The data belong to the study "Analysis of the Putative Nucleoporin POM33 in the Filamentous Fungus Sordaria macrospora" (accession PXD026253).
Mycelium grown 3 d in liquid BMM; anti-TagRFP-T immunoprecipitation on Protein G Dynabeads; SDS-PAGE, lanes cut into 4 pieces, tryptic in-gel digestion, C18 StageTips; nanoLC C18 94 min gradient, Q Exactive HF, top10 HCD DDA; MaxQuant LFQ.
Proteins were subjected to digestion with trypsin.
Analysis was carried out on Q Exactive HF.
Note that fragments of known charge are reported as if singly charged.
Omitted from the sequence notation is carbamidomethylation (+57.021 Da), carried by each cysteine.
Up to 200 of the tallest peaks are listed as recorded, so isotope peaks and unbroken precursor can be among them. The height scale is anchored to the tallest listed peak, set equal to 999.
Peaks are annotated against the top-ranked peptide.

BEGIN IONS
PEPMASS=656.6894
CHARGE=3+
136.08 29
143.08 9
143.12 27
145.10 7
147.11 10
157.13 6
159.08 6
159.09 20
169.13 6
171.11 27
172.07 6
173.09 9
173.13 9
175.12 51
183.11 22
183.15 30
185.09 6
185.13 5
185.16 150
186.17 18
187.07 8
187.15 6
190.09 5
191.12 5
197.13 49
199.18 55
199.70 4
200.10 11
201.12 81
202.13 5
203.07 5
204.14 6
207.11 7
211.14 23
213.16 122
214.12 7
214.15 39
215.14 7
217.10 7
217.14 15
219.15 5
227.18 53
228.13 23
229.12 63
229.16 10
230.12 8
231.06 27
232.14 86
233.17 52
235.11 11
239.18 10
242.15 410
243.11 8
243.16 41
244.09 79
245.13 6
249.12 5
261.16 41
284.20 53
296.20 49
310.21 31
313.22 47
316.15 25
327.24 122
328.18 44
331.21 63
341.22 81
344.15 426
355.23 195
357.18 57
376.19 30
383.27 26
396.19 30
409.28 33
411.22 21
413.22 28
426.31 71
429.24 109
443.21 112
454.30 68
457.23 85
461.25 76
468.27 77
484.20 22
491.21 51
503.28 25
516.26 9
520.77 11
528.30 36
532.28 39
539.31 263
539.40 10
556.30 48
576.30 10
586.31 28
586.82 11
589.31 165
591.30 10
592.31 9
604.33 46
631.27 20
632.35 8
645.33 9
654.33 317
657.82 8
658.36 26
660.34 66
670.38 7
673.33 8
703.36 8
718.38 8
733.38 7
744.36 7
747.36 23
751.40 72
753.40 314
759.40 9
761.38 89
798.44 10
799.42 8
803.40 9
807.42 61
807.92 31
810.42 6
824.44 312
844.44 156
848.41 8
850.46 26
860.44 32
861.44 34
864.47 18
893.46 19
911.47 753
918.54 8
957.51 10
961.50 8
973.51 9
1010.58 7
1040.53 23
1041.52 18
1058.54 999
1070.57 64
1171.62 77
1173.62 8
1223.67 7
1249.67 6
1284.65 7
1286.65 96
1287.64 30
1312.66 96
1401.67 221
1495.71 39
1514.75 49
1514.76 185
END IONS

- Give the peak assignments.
  175.12	y1 +R
232.14	y2 +G
331.21	y3 +V
468.27	y4 +H
539.31	y5 +A
654.33	y6 +D
753.40	y7 +V
824.44	y8 +A
911.47	y9 +S
1058.54	y10 +F
1171.62	y11 +I
1286.65	y12 +D
1401.67	y13 +D
1514.76	y14 +L
807.42	y15++ +V
242.15	b3 +AGI
355.23	b4 +L
454.30	b5 +V
893.46	y9-H2O
1040.53	y10-H2O
520.77	y10-H2O++
810.42	b16-H2O++
214.15	a3
327.24	a4
426.31	a5
143.12	internal GI-CO
159.08	internal SA
171.11	internal GI
185.16	internal LV-CO
187.07	internal DA
199.18	internal IL-CO
201.12	internal LD-CO
203.07	internal DD-CO
207.11	internal FS-CO
213.16	internal LV
217.10	internal FS-H2O
227.18	internal IL
229.12	internal LD
231.06	internal DD
233.17	internal IF-CO
235.11	internal FS
261.16	internal IF
284.20	internal GIL
344.15	internal LDD
357.18	internal AVDA
383.27	internal GILV
443.21	internal VLDD
457.23	internal LDDI
491.21	internal DDIF
186.17	internal LV-CO isotope
202.13	internal LD-CO isotope

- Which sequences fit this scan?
  AGILVLDDIFSAVDAHVGR
Conf.: firm, 99%

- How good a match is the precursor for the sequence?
  The theoretical value, m/z 656.6898, yields a relative error of -0.6 ppm.

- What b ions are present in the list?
  b3, b4 and b5.